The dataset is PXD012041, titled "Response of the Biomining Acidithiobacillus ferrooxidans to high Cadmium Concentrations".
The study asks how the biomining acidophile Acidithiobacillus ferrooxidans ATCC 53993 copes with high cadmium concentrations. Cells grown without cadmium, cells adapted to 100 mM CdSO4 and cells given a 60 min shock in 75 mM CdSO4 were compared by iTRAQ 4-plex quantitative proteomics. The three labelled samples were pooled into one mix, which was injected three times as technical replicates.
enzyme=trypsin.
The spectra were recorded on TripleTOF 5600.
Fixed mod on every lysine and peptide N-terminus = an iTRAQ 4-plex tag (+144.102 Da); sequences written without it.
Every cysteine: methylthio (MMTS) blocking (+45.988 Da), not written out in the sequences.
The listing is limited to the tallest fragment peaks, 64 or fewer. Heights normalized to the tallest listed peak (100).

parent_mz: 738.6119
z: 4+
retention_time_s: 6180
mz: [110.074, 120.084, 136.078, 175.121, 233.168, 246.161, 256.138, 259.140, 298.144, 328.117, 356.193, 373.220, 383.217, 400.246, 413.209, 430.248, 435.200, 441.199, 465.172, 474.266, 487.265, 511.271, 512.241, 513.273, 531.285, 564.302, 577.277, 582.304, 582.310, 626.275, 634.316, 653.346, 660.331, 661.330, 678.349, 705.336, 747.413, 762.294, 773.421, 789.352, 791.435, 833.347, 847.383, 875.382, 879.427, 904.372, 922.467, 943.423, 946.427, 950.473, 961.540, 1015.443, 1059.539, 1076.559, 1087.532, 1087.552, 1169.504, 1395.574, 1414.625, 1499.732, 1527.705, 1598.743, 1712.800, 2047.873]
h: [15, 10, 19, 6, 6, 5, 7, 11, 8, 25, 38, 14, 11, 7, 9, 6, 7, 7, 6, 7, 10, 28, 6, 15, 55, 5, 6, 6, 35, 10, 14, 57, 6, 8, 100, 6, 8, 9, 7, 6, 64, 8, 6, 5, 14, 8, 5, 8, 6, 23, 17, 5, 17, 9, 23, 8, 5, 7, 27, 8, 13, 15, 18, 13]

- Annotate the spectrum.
  175.121	y1 +R
373.220	y3 +PT
474.266	y4 +T
531.285	y5 +G
678.349	y6 +F
791.435	y7 +I
961.540	y9 +GI
1076.559	y10 +D
246.161	b1 +T
383.217	b2 +H
511.271	b3 +Q
256.138	b3²⁺
582.310	b4 +A
653.346	b5 +A
879.427	b7 +PE
950.473	b8 +A
1087.532	b9 +H
1414.625	b12 +PDD
1527.705	b13 +L
1598.743	b14 +A
1712.800	b15 +N
2047.873	b18 +YDG
259.140	y2-NH3
356.193	y3-NH3
513.273	y5-H2O
660.331	y6-H2O
661.330	y6-NH3
773.421	y7-H2O
1059.539	y10-NH3
564.302	b4-H2O
1015.443	b18-H2O²⁺
1499.732	a13
465.172	HPDD internal
626.275	PDDLAN internal
110.074	imm. H
136.078	imm. Y

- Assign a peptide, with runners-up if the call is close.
  THQAAPEAHPDDLANYDGIIFGTPTR
Probability: 99%

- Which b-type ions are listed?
  b1, b2, b3, b4, b5, b7, b8, b9, b12, b13, b14, b15 and b18.

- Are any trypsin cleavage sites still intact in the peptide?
  No missed sites.

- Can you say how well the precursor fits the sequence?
  The calculated value is m/z 738.6156, and the resulting error is -5.0 ppm.

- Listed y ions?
  y1, y3, y4, y5, y6, y7, y9 and y10.